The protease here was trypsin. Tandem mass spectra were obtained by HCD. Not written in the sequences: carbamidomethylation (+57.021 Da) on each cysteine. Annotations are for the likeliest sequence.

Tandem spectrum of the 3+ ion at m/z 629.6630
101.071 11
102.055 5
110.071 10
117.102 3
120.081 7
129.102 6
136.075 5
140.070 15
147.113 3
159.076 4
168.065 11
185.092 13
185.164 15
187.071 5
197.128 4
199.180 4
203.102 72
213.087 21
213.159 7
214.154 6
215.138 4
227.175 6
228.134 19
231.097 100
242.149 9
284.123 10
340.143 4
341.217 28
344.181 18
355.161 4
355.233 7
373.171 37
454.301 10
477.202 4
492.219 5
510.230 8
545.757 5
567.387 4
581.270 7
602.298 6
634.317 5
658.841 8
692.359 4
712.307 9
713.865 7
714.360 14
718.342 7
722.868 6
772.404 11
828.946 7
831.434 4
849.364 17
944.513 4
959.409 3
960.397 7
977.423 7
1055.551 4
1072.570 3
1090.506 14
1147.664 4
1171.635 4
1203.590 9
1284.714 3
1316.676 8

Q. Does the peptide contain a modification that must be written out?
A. No reportable modification.

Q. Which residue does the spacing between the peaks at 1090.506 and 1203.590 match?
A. Here the gap is 113.084, a match for leucine or isoleucine (L/I) with its residue mass of 113.084.

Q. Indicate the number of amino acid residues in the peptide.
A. 17 amino acid residues.

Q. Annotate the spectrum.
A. 373.171 (y4); 510.230 (y5 +H); 581.270 (y6 +A); 712.307 (y7 +M); 849.364 (y8 +H); 977.423 (y9 +Q); 1090.506 (y10 +L); 545.757 (y10++); 1203.590 (y11 +L); 602.298 (y11++); 1316.676 (y12 +L); 658.841 (y12++); 722.868 (y13++ +Q); 772.404 (y14++ +V); 828.946 (y15++ +I); 231.097 (b2 +TE); 344.181 (b3 +I); 355.161 (y4-H2O); 492.219 (y5-H2O); 959.409 (y9-H2O); 960.397 (y9-NH3); 713.865 (y13-H2O++); 714.360 (y13-NH3++); 213.087 (b2-H2O); 203.102 (a2); 159.076 (internal-DA-CO); 185.164 (internal-IV-CO); 187.071 (internal-DA); 199.180 (internal-LL-CO); 213.159 (internal-IV); 214.154 (internal-QL-CO); 227.175 (internal-LL); 228.134 (internal-VQ); 242.149 (internal-QL); 284.123 (internal-PDA); 340.143 (internal-HMA); 341.217 (internal-IVQ); 355.233 (internal-QLL); 454.301 (internal-IVQL); 477.202 (internal-HMAH); 101.071 (imm(Q)); 102.055 (imm(E)); 110.071 (imm(H))

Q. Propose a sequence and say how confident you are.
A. TEIVQLLLQHMAHPDAA
Estimated confidence: 99%

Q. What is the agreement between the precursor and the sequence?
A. By calculation the m/z is 629.6646, which means an error of -2.6 ppm.

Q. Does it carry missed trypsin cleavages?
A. No.

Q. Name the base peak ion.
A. Assignment for m/z 231.097: b2, i.e. the first 2 residues (TE), charge 1+.